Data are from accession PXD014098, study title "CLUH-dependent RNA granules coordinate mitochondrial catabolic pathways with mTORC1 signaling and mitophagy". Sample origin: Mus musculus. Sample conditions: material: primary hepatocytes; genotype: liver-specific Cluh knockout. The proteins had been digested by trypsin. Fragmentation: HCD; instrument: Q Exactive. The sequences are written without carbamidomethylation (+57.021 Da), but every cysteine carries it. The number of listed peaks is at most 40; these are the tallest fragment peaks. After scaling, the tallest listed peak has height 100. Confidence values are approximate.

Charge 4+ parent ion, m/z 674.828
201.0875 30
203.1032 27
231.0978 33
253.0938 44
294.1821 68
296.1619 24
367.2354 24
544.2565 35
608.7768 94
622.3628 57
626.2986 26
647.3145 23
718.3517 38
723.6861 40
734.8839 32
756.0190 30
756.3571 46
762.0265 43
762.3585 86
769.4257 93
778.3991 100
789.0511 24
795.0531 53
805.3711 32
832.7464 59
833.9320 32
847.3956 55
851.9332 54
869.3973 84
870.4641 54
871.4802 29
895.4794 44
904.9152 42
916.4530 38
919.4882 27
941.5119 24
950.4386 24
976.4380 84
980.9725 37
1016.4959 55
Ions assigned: y2 +FK (294.1821), y5 +NTL (622.3628), y6 +F (769.4257), y8 +AT (941.5119), y13^2 (734.8839), y14^2 +S (778.3991), y15^2 +F (851.9332), y16^2 +E (916.4530), y17^2 +E (980.9725), y18^2 +A (1016.4959), y19^3 +H (723.6861), y20^3 +D (762.0265), y21^3 +V (795.0531), y22^3 +L (832.7464), b2 +EA (201.0875), b3-18 (296.1619), b6-18 (647.3145), b7-18 (718.3517), b8-18 (847.3956), b9-18 (976.4380), b15-18^2 (805.3711), b16-18^2 (869.3973), b17-18^2 (904.9152), int(DH) (253.0938), y20^3 13C (762.3585)
Leading candidate: EALVDHAEEFSGRGEQATFNTLFK (0.99)
Modified residues: none | Formula: C119H178N32O40 | Theoretical neutral mass: 2695.2878 Da | Intensity explained: 70% | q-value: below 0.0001 | Observed mass: 2695.283 Da